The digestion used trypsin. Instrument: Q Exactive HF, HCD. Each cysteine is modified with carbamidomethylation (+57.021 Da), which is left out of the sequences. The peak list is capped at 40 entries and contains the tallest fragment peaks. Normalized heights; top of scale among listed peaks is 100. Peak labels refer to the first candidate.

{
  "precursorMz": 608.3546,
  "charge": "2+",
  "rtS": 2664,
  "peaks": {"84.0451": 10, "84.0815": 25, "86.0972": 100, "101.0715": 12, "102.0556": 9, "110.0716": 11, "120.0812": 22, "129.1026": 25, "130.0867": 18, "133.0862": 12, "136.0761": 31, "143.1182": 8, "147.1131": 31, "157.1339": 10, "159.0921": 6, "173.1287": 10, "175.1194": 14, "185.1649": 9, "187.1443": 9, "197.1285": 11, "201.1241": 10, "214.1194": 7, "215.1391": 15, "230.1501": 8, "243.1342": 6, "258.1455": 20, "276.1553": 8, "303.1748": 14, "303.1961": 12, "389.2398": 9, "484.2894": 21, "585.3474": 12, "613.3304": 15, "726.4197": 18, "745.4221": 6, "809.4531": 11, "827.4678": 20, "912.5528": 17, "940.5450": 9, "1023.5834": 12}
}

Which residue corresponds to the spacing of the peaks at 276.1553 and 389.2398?
The residue matching the gap of 113.0845 is leucine or isoleucine (L/I), residue mass 113.0841.

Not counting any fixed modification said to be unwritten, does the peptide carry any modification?
The answer is yes: formylation on T9.

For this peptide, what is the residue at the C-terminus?
Lysine, written K.

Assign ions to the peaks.
147.11: y1, 276.16: y2, 389.24: y3, 484.29: b4, 613.33: b5, 726.42: b6, 827.47: b7, 940.55: b8, 129.10: y1-18, 130.09: y1-17, 258.15: y2-18, 809.45: b7-18, 912.55: a8, 187.14: LT-28 internal, 197.13: LT-18 internal, 215.14: LT internal, 243.13: EL internal, 84.05: Imm-E-18, 84.08: Imm-K-17, 86.10: Imm-L/I, 102.06: Imm-E

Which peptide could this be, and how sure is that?
RVLDELTLT[Formyl]K - 0.90

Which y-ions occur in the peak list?
y1, y2 and y3.

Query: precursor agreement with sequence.
theoretical_mz=608.3508; error=+6.2 ppm.

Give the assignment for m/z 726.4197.
That's b6 at m/z 726.4197, in other words the first 6 residues (RVLDEL), charge 1+.

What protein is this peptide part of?
Keratin, type I cytoskeletal 10 (KRT10, P13645, Homo sapiens), residues 257 to 266.